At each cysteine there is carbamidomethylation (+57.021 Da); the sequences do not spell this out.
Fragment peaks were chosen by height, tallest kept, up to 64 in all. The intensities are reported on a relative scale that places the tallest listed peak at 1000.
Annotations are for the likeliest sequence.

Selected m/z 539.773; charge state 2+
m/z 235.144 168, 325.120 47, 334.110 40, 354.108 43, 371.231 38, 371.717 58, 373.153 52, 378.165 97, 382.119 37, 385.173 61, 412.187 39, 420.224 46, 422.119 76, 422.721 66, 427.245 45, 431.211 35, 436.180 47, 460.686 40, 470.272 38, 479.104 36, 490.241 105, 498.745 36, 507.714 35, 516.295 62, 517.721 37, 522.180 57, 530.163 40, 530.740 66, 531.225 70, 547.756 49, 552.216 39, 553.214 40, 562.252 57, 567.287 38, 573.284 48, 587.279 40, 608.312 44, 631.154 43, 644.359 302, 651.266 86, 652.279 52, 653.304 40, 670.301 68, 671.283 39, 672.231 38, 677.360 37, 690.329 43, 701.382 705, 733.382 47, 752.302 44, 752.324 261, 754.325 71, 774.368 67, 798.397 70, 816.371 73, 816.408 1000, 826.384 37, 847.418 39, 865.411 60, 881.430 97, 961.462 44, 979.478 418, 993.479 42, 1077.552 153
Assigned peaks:
y6: 644.359
y7 +G: 701.382
y8 +D: 816.408
y9 +Y: 979.478
y9²⁺: 490.241
b3 +VYD: 378.165
y3-H2O: 371.231
y8-H2O: 798.397
y9-H2O: 961.462
a2: 235.144
internal PASE: 385.173
Candidate: VYDGPASELK, 90%
Modified residues: none; Molecular formula: C48H75N11O17; Intensity explained: 51%; Source protein: Phosphonates import ATP-binding protein PhnC (phnC, Q9AB70); Location: 233-242; Protein's organism: Caulobacter vibrioides; Measured neutral mass: 1077.531 Da; Residues whose order the peaks leave open: P5-K10

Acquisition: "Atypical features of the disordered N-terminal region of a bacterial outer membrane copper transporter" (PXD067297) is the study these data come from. Species: Caulobacter vibrioides NA1000. Sample details: strain: NA1000; medium: PYE. Digest: trypsin. The measurements were made on timsTOF Pro.